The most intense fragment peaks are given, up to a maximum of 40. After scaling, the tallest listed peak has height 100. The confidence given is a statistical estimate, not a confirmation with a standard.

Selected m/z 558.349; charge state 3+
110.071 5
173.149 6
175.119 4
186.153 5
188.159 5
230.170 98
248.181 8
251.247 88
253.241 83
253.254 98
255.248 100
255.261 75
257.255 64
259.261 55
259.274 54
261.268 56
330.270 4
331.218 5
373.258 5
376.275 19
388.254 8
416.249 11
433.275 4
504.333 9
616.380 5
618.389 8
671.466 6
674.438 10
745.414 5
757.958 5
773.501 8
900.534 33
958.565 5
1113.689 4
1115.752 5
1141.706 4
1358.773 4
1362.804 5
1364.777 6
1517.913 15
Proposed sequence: (tmt)-WK(tmt)PEGLQK(tmt)
Confidence in the match: 90%
Elemental formula: C70[13C]12H132N15[15N]3O18
Calculated mass: 1672.0281 Da
Explained intensity: 20%
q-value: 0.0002
From protein: Endothelin-converting enzyme 1 (MGAL_10B047999, A0A8B6EW32)
Location: 754-761
Species: Mytilus galloprovincialis
Fragment matches:
- 376.275: y1
- 504.333: y2
- 674.438: y4
- 900.534: y6
- 416.249: b1
- 773.501: b2
- 388.254: a1
- 230.170: whole tag

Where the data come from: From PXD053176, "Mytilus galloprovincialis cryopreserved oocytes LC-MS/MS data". In terms of species, the sample is from Mytilus galloprovincialis. Sample conditions: material: oocytes; multiplexed conditions: seawater control, DMSO 1.5 M, ethylene glycol 1.5 M, each cryoprotectant with flash freezing or monitored slow freezing; fraction: 7. Proteolysis: trypsin. The instrument used was LTQ Orbitrap Elite.